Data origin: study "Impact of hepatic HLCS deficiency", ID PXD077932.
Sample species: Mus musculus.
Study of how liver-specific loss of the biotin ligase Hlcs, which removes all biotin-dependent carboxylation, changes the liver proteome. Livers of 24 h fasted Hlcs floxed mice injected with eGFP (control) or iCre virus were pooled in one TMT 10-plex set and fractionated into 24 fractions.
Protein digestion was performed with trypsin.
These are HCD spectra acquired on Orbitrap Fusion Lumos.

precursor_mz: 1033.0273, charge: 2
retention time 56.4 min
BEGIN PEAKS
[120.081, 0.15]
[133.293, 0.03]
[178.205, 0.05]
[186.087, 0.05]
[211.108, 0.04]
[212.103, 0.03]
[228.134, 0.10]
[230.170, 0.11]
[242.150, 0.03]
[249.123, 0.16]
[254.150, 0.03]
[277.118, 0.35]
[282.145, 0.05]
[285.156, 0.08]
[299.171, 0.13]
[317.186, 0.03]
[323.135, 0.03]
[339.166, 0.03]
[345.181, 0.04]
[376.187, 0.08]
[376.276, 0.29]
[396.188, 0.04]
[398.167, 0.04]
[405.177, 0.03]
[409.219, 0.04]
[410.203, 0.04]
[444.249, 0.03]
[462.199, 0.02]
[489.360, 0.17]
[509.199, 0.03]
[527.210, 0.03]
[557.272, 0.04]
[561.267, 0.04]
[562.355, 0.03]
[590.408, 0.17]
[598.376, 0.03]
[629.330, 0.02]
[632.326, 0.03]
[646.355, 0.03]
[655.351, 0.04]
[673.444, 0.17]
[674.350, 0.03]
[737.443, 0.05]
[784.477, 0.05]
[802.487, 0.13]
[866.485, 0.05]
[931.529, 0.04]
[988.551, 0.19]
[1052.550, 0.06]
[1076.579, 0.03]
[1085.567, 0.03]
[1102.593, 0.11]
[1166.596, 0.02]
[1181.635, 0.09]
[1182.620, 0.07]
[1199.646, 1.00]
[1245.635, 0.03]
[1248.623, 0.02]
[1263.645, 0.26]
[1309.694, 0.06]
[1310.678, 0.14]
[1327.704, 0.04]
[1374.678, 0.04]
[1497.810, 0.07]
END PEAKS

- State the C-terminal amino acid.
  It is lysine (K).

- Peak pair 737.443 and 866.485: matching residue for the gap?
  The gap amounts to 129.042; the matching residue is glutamate (E) at residue mass 129.043.

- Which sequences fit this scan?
  1. FEVQGLQPNGEEM[Oxidation]TLK[TMT6plex], 99%

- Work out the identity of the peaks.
  120.081: imm F
230.170: whole tag
249.123: a2
277.118: b2
285.156: internal-VQG
299.171: internal-QGL
376.187: b3
376.276: y1
398.167: internal-PNGE
489.360: y2
527.210: internal-PNGEE
561.267: b5
590.408: y3
632.326: y9^2
646.355: a6
673.444: y4-64
674.350: b6
737.443: y4
802.487: y5-64
866.485: y5
931.529: y6-64
988.551: y7-64
1052.550: y7
1102.593: y8-64
1166.596: y8
1199.646: y9-64
1245.635: y9-18
1263.645: y9
1327.704: y10-64
1374.678: y10-17
1497.810: y12-64

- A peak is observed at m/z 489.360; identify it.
  What appears at m/z 489.360 is y2, namely the last 2 residues (LK), charge 1+.

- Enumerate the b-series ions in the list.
  b2, b3, b5 and b6.

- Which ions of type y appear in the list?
  y1, y2, y3, y4, y5, y7, y8 and y9.